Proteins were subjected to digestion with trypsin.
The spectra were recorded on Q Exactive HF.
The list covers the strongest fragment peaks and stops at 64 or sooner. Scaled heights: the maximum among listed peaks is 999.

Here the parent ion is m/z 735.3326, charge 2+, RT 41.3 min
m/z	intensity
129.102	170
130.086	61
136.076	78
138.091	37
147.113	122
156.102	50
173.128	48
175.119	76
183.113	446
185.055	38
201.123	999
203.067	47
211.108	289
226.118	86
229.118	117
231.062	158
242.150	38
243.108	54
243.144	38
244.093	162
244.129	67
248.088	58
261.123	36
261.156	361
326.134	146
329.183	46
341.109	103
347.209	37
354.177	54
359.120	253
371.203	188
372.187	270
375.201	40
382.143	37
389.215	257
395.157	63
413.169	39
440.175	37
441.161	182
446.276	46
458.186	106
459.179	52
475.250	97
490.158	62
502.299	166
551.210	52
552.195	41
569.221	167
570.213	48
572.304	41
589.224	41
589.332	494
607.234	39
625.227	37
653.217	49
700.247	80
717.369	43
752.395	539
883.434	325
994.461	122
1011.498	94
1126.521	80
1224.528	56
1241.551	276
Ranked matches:
* EVDDQMYSIQNK (prob. 0.99)
Modifications: none; Error: +0.2 ppm; Backbone bonds with an ion: 10 of 11
Peak identities:
147.11 y1
261.16 y2
389.22 y3
502.30 y4
589.33 y5
752.40 y6
883.43 y7
1011.50 y8
1126.52 y9
1241.55 y10
229.12 b2
129.10 y1-H2O
130.09 y1-NH3
243.14 y2-H2O
244.13 y2-NH3
371.20 y3-H2O
372.19 y3-NH3
572.30 y5-NH3
994.46 y8-NH3
1224.53 y10-NH3
211.11 b2-H2O
326.13 b3-H2O
441.16 b4-H2O
569.22 b5-H2O
201.12 a2
203.07 internal DD-CO
231.06 internal DD
242.15 internal IQ
243.11 internal QN
244.09 internal DQ
329.18 internal SIQ
359.12 internal DDQ
382.14 internal MYS
458.19 internal VDDQ
490.16 internal DDQM
136.08 immonium Y